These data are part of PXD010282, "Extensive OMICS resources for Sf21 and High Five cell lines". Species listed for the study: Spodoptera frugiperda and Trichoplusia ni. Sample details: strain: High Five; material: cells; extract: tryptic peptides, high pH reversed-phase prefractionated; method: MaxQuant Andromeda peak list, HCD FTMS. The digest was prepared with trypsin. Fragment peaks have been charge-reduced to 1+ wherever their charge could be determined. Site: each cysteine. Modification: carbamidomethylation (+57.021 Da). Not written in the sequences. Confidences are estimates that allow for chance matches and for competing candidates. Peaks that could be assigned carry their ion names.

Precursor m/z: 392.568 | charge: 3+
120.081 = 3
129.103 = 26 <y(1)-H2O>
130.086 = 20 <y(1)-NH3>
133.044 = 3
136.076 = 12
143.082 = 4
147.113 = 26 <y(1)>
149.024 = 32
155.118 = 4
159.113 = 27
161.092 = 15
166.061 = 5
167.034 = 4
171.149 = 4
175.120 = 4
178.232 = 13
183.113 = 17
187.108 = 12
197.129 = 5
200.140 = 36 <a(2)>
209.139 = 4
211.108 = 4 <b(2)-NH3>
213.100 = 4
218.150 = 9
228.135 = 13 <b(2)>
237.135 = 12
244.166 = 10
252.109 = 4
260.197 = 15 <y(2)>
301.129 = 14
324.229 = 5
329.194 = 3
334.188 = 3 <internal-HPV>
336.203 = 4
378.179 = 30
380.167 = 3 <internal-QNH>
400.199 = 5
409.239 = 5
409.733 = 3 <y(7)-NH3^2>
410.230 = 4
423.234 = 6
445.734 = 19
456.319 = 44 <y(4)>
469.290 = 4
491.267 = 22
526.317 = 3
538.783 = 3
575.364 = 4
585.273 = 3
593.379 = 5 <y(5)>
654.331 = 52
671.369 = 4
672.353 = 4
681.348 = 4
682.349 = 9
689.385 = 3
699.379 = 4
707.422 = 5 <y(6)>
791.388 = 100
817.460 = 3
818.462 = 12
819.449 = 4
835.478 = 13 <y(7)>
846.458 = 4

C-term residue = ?
That is lysine (K).

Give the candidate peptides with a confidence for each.
INIQNHPVIK
Estimated probability: 99%

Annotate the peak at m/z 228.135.
The peak at m/z 228.135 is assigned to b(2), which represents the first 2 residues (IN), charge 1+.

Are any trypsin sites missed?
The peptide contains none.

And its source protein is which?
Something about silencing protein 10 isoform X1 (LOC118269118, A0A9R0DWI1, Spodoptera frugiperda), residues 246 to 255 (shared; other genes: 1).

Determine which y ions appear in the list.
y1, y2, y4, y5, y6 and y7.